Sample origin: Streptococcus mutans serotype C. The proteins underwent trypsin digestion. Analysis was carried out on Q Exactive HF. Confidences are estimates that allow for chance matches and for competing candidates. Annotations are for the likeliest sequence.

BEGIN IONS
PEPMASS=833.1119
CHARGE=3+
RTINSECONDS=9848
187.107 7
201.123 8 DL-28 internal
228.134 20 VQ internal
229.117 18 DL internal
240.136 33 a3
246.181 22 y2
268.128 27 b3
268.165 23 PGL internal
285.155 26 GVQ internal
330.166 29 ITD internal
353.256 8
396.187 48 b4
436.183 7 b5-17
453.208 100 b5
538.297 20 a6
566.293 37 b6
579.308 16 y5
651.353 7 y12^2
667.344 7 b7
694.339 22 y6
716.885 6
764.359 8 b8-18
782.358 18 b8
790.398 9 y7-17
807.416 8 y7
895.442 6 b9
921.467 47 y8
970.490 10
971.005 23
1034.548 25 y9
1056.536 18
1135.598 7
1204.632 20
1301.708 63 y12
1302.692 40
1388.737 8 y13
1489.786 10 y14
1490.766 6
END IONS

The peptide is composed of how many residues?
Residue count: 24.

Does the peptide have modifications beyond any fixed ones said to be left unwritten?
Modified: yes (cyclisation to pyroglutamate on the N-terminus).

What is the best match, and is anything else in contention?
(-17.03)-QGVQGITDLITSPGLINLDFADVK [near certain]